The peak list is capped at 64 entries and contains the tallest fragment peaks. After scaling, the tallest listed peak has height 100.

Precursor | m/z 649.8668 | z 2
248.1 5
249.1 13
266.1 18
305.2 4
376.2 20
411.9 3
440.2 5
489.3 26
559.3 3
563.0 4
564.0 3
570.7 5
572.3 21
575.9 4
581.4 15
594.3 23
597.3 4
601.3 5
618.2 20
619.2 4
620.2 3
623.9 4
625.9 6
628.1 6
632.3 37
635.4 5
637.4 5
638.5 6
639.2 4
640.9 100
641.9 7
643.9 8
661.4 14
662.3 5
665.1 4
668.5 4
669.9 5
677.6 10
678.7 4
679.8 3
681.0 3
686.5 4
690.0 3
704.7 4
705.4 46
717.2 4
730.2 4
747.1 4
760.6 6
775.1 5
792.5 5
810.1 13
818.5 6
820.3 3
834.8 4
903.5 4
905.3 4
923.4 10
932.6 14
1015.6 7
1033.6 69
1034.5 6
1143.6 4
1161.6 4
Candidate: HQTNISELK[TMT6plex]
P(correct): 99%
PTMs: a TMT 6/10/11-plex tag on K9 | Calculated mass: 1297.7193 Da | Precursor error: -0.2 ppm | Intensity explained: 64% | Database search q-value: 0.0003 | Order not fixed by the main ion series: none
Labelled peaks:
640.9 → p-H2O++
1033.6 → y7
705.4 → y4
489.3 → y2
594.3 → b5
572.3 → y8-H2O++
618.2 → y3
376.2 → y1
266.1 → b2
581.4 → y8++
932.6 → y6
249.1 → b2-NH3
923.4 → b8
1015.6 → y7-H2O
818.5 → y5
1034.5 → y7 isotope
248.1 → b2-H2O
601.3 → y3-NH3
1143.6 → y8-H2O
619.2 → y3 isotope
1161.6 → y8

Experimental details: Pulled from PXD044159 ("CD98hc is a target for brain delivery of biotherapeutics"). The sample analysed here came from Homo sapiens. Brain capillaries lysed in DDM buffer, sonicated, reduced/alkylated, TCA-precipitated, LysC/trypsin digested, TMT 10-plex labelled, pooled, high-pH reversed-phase fractionated into 8 fractions; LC-MS2/MS3 on Orbitrap Fusion. Cleaved with trypsin. Recorded with CID fragmentation (instrument: Orbitrap Fusion). The fragment scans are low resolution (about ±0.5 m/z).